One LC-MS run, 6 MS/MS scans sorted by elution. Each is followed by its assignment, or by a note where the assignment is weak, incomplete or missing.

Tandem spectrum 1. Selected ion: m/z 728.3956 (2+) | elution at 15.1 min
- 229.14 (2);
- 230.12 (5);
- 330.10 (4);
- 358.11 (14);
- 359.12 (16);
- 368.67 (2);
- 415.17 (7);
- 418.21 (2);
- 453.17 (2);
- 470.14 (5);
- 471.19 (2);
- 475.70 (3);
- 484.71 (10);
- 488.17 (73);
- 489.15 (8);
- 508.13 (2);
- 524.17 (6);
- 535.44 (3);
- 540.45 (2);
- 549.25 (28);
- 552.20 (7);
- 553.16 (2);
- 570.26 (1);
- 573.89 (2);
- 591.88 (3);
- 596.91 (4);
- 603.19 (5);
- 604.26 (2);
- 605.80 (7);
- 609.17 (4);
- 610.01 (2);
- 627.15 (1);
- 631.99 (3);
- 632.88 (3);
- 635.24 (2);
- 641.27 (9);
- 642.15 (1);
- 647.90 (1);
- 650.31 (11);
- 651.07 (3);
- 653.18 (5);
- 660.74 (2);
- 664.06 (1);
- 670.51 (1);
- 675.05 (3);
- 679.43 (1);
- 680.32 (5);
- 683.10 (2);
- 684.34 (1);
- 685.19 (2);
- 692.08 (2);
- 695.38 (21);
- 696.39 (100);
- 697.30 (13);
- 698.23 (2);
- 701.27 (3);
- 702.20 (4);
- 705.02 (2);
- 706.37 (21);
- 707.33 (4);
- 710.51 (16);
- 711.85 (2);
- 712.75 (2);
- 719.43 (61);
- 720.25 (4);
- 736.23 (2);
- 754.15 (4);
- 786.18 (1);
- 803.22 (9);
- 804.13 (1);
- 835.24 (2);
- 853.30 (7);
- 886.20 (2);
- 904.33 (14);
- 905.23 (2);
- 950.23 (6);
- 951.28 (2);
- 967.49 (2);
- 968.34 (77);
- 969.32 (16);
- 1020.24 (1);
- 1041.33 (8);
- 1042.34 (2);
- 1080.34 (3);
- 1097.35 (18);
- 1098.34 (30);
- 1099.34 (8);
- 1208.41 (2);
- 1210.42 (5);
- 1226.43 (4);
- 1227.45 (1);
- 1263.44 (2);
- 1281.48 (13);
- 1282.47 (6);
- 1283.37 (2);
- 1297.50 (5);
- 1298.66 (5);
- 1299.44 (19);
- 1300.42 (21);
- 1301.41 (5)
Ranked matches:
1. (+229.16)-QGHTTVDELAR [secure]
PTMs: a TMT 6/10/11-plex tag on the N-terminus
Bond coverage: 10 of 10
Neutral mass: 1454.777 Da
Annotated peaks:
y3	359.12
y4	488.17
y5	603.19
y6	702.20
y7	803.22
y8	904.33
y9	1041.33
y10	1098.34
b1	358.11
b2	415.17
b3	552.20
b4	653.18
b5	754.15
b6	853.30
b7	968.34
b7^2	484.71
b8	1097.35
b8^2	549.25
b9	1210.42
b10	1281.48
b10^2	641.27
y4-H2O	470.14
b6-H2O	835.24
a1	330.10
a3	524.17
prec-H2O^2	719.43
y4 isotope	489.15
b3 isotope	553.16
y5 isotope	604.26
y7 isotope	804.13
y8 isotope	905.23
b7 isotope	969.32
y9 isotope	1042.34
y10 isotope	1099.34
b10 isotope	1282.47

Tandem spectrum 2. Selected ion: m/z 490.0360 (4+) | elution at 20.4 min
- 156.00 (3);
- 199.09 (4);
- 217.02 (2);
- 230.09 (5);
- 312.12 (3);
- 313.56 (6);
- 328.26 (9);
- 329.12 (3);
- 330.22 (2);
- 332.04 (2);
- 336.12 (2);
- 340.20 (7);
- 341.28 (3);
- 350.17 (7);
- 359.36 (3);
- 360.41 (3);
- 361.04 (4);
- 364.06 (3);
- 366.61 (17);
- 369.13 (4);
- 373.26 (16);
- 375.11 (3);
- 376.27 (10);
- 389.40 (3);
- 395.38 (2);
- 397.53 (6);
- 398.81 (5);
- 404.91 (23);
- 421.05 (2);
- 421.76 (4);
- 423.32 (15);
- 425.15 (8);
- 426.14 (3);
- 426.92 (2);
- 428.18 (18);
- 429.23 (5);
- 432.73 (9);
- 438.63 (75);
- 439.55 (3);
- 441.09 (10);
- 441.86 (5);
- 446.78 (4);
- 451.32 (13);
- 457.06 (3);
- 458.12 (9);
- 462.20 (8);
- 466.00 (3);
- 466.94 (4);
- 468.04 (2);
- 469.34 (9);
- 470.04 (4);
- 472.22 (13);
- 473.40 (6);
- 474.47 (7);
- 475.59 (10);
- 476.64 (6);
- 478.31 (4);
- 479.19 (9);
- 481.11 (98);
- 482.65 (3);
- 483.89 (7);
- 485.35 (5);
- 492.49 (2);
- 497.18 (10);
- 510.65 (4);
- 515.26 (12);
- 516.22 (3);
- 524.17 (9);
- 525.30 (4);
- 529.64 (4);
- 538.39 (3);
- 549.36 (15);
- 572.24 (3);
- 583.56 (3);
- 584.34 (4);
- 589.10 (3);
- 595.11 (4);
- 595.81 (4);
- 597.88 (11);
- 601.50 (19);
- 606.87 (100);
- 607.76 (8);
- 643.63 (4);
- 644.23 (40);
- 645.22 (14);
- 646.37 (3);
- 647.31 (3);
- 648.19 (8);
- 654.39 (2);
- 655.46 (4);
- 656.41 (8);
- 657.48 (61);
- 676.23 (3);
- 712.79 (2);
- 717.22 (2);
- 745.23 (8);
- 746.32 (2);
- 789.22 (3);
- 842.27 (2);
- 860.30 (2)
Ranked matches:
1. (+229.16)-VVSETN(+0.98)DTK(+229.16)VLRH [probable]
PTMs: a TMT 6/10/11-plex tag on the N-terminus, deamidation on N6 and a TMT 6/10/11-plex tag on K9
Bond coverage: 10 of 12
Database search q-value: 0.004
Neutral mass: 1956.115 Da
Annotated peaks:
y1	156.00
y2	312.12
y3	425.15
y4	524.17
y6^3	328.26
y7^2	549.36
y7^3	366.61
y8^2	606.87
y8^3	404.91
y9^2	657.48
y9^3	438.63
b2	428.18
b3	515.26
b4	644.23
b5	745.23
b5^2	373.26
b6	860.30
b12^3	601.50
y8-H2O^2	597.88
b3-H2O	497.18
b7-H2O^2	479.19
y3 isotope	426.14
b2 isotope	429.23
b3 isotope	516.22
y4 isotope	525.30
b4 isotope	645.22
b5 isotope	746.32

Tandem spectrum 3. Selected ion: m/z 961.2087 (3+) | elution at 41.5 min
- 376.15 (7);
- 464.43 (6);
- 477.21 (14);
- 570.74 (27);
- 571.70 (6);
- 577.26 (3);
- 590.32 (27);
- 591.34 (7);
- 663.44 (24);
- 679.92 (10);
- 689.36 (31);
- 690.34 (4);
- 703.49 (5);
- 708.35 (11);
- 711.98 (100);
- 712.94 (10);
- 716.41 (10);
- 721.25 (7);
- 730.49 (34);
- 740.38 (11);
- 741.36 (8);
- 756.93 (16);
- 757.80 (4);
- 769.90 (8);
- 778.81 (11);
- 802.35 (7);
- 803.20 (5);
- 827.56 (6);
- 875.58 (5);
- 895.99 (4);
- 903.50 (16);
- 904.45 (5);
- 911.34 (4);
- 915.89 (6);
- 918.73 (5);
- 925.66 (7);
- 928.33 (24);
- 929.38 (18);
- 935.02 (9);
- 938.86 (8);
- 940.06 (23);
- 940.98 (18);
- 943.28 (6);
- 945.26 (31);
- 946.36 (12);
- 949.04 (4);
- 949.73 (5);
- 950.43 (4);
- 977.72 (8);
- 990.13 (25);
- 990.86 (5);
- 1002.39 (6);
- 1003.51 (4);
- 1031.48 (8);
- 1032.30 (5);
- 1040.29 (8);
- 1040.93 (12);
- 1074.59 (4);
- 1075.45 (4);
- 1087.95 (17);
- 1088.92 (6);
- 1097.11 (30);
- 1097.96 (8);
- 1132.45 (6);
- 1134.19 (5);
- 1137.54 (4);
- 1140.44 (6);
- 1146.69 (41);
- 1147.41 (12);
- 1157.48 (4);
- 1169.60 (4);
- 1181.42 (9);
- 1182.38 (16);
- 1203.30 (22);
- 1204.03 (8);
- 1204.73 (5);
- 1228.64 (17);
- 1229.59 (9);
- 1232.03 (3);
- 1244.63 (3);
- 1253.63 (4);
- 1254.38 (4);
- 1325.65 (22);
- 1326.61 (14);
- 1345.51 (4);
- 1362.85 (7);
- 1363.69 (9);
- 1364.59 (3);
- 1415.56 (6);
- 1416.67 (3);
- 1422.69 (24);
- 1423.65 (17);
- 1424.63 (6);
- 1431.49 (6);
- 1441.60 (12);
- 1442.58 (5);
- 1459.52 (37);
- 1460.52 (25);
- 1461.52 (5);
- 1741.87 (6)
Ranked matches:
1. (+229.16)-VREVSQPDW(+31.99)TPPPEVTLVLTK(+229.16) [probable]
PTMs: a TMT 6/10/11-plex tag on the N-terminus, dioxidation on W9 and a TMT 6/10/11-plex tag on K21
Bond coverage: 12 of 20
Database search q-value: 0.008
Neutral mass: 2880.604 Da
Annotated peaks:
y1	376.15
y2	477.21
y3	590.32
y4	689.36
y5	802.35
y6	903.50
y9	1228.64
y10	1325.65
y10^2	663.44
y11	1422.69
y11^2	711.98
y13	1741.87
y15^2	977.72
b6	928.33
b8	1140.44
b8^2	570.74
b9^2	679.92
b10	1459.52
b10^2	730.49
b11^2	778.81
b15^2	990.13
b16^2	1040.93
b17^2	1097.11
b18^2	1146.69
b19^2	1203.30
b20^2	1253.63
b6-NH3	911.34
b10-H2O	1441.60
b10-H2O^2	721.25
b17-H2O^2	1087.95
y3 isotope	591.34
y4 isotope	690.34
y6 isotope	904.45
b6 isotope	929.38
y9 isotope	1229.59
y10 isotope	1326.61
y11 isotope	1423.65
b10 isotope	1460.52

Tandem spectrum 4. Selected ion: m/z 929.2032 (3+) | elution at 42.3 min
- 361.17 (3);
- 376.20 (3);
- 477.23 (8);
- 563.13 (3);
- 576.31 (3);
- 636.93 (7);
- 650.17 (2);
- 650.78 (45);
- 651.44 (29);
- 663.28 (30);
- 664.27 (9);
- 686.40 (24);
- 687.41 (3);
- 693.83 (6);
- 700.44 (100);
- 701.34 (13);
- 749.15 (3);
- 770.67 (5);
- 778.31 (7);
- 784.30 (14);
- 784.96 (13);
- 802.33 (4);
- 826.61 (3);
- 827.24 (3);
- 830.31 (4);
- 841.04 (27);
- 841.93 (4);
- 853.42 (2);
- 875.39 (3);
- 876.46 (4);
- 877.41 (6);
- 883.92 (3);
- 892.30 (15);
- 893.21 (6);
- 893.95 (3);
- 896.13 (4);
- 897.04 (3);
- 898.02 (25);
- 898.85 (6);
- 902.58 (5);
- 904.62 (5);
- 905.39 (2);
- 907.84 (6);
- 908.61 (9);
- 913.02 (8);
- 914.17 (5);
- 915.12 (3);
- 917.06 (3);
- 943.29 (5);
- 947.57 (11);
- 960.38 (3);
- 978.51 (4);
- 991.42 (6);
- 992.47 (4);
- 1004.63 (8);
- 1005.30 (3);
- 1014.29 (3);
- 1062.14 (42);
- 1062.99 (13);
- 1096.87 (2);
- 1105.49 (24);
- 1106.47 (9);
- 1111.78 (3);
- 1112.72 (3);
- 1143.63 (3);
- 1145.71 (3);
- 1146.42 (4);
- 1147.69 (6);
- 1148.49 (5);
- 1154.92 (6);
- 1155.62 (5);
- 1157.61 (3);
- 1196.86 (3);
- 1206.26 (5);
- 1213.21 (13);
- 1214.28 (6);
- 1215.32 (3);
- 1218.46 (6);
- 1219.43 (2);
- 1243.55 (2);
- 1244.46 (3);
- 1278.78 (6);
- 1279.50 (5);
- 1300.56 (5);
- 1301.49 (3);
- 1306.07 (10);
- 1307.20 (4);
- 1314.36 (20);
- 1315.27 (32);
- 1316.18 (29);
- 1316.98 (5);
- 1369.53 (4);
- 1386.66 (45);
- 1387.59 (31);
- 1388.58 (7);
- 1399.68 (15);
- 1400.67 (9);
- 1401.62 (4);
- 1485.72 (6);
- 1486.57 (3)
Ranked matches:
1. (+229.16)-MMAN(-17.03)GILK(+229.16)VPAINVNDSVTK(+229.16) [favoured]
Neutral mass: 2784.588 Da
Annotated peaks:
y1	376.20
y2	477.23
y3	576.31
y4	663.28
y5	778.31
y6	892.30
y7	991.42
y8	1105.49
y11	1386.66
y11^2	693.83
y12	1485.72
y14^2	978.51
y18^2	1147.69
y19^2	1213.21
b1	361.17
b3	563.13
b6	830.31
b7	943.29
b8	1300.56
b8^2	650.78
b9	1399.68
b9^2	700.44
b11^2	784.30
b12^2	841.04
b13^2	898.02
b14^2	947.57
b16^2	1062.14
y6-NH3	875.39
y4 isotope	664.27
y6 isotope	893.21
y7 isotope	992.47
y8 isotope	1106.47
b8 isotope	1301.49
y11 isotope	1387.59
b9 isotope	1400.67
y12 isotope	1486.57

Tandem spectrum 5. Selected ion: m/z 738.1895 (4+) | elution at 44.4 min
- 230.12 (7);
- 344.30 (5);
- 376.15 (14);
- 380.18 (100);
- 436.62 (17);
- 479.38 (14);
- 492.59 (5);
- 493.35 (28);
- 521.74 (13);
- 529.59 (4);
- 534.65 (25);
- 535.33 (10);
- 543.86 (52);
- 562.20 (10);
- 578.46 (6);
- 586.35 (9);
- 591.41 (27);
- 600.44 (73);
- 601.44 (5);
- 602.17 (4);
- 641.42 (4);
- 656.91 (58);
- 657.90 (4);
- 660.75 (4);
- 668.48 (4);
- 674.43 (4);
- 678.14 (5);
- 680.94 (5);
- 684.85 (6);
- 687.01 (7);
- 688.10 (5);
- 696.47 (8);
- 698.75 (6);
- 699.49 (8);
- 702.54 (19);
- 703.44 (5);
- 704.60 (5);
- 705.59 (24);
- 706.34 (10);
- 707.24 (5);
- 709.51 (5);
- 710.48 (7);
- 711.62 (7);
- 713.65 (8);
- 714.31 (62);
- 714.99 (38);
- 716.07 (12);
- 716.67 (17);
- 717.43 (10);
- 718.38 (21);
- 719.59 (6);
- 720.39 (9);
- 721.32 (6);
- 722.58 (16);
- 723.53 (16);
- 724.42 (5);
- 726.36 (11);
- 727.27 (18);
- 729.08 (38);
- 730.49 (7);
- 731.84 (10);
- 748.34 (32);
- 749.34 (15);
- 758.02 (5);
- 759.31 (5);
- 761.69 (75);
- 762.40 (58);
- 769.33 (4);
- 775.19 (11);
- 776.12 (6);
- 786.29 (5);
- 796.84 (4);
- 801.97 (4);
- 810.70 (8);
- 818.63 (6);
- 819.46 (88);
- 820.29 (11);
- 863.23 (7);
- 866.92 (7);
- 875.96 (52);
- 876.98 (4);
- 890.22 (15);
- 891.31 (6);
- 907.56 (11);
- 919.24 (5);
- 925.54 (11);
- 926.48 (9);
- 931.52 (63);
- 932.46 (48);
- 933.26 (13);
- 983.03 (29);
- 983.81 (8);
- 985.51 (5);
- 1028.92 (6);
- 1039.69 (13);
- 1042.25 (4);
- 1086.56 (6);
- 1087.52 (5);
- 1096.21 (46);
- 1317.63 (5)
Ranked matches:
1. (+229.16)-K(+229.16)GDILTLLN(+0.98)STNK(+229.16)DWWK(+229.16) [secure]
PTMs: a TMT 6/10/11-plex tag on the N-terminus, a TMT 6/10/11-plex tag on K1, deamidation on N9, a TMT 6/10/11-plex tag on K13 and a TMT 6/10/11-plex tag on K17
Bond coverage: 11 of 16
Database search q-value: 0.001
Neutral mass: 2948.729 Da
Annotated peaks:
y1	376.15
y2	562.20
y3	748.34
y7^2	718.38
y8^2	761.69
y9^2	819.46
y10^2	875.96
y12^2	983.03
y13^2	1039.69
y14^2	1096.21
b3^2	380.18
b5	985.51
b5^2	493.35
b6	1086.56
b6^2	543.86
b7^2	600.44
b8^2	656.91
b9^2	714.31
b10^2	758.02
b9-H2O^2	705.59
y3 isotope	749.34
b6 isotope	1087.52

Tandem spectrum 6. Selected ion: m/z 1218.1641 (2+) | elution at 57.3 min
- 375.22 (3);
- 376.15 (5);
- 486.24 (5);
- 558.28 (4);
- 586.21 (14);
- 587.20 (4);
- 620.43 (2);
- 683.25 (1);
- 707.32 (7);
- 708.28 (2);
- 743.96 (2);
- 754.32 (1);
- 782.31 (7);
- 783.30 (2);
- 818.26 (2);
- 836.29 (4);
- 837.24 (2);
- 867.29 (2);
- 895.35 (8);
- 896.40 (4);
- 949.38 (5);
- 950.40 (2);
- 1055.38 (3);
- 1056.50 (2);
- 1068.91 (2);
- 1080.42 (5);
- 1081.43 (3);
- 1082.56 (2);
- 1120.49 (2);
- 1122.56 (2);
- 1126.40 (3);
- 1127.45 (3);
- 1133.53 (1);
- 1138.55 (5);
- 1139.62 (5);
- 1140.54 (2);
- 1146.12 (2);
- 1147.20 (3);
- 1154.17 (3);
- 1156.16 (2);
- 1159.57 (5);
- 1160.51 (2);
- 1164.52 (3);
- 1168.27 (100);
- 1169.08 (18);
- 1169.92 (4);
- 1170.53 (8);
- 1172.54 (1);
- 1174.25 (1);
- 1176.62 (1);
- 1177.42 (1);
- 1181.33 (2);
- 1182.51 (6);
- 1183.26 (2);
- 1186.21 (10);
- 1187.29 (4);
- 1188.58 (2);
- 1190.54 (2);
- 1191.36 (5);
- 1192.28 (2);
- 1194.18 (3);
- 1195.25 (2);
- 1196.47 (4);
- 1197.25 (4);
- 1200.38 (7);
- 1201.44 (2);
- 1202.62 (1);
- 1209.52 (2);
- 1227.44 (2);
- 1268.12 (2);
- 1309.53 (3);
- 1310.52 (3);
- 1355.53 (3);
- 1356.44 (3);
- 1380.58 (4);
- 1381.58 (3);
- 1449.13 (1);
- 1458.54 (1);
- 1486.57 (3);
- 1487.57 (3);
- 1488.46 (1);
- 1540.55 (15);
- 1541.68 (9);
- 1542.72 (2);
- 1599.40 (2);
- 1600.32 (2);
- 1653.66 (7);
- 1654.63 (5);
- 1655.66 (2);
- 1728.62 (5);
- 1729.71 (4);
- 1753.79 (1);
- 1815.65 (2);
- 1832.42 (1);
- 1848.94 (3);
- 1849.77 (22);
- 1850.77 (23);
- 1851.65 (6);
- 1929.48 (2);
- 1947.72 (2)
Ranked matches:
1. (+229.16)-AGK(+100.02)PVIC(+57.02)ATQMLESMIK(+229.16) [probable]
PTMs: a TMT 6/10/11-plex tag on the N-terminus, succinylation on K3, carbamidomethylation on C7 and a TMT 6/10/11-plex tag on K17
Bond coverage: 11 of 16
Neutral mass: 2434.314 Da
Annotated peaks:
y1	376.15
y4	707.32
y5	836.29
y6	949.38
y7	1080.42
y9	1309.53
y10	1380.58
y11	1540.55
y12	1653.66
y14	1849.77
b3	586.21
b4	683.25
b5	782.31
b6	895.35
b7	1055.38
b8	1126.40
b10	1355.53
b11	1486.57
b13	1728.62
y8-NH3	1191.36
b9-H2O	1209.52
a3	558.28
b3 isotope	587.20
y4 isotope	708.28
b5 isotope	783.30
y5 isotope	837.24
b6 isotope	896.40
y6 isotope	950.40
b7 isotope	1056.50
y7 isotope	1081.43
y8-NH3 isotope	1192.28
y9 isotope	1310.52
b10 isotope	1356.44
y10 isotope	1381.58
b11 isotope	1487.57
y11 isotope	1541.68
y12 isotope	1654.63
b13 isotope	1729.71
y14 isotope	1850.77

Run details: The biological source of the sample is Homo sapiens. Conditions of this sample: material: cultured cells (cell lysate); medium: RPMI with 10% FBS. Proteolytic enzyme: trypsin. These are CID spectra acquired on Orbitrap Fusion Lumos. Low-resolution MS/MS; allow 0.5 m/z on fragment masses.